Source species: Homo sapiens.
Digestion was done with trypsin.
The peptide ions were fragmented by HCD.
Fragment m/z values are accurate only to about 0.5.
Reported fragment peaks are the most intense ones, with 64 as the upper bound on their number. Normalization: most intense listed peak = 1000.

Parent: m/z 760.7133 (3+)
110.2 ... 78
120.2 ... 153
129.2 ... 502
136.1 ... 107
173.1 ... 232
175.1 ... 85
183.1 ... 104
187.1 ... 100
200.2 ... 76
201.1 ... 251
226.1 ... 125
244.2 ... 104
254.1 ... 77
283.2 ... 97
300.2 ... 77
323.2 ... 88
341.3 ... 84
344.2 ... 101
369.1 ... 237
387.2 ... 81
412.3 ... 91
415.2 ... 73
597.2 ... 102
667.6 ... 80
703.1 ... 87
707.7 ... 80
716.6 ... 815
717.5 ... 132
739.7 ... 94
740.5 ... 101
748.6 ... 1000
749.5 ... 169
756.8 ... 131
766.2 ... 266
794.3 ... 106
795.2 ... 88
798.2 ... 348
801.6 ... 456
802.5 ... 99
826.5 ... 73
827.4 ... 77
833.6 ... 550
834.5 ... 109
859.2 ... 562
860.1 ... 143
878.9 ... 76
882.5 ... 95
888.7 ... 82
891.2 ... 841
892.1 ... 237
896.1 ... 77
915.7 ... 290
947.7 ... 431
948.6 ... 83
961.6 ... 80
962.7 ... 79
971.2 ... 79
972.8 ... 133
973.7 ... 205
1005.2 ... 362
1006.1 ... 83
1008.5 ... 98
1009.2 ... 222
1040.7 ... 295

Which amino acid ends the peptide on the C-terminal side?
Arginine, i.e. R.

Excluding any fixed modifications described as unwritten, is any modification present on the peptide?
The answer is yes: oxidation on M10.

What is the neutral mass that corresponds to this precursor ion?
Subtract 1.00728 from the m/z and multiply the result by 3: 2279.118 Da.

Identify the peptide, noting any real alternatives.
EAADLDAVPM[Oxidation]SLSYEELVRR 0.99

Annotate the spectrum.
136.1 = imm Y; 173.1 = a2; 175.1 = y1; 183.1 = b2-H2O; 201.1 = b2; 244.2 = a3; 254.1 = b3-H2O; 369.1 = b4-H2O; 387.2 = b4; 597.2 = b6-H2O; 740.5 = b14++; 748.6 = y12++; 798.2 = y13++; 801.6 = y6; 802.5 = y6 iso1; 833.6 = y14++; 882.5 = b9; 891.2 = y15++; 947.7 = y16++; 1005.2 = y17++; 1040.7 = y18++

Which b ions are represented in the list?
b2, b4, b9 and b14.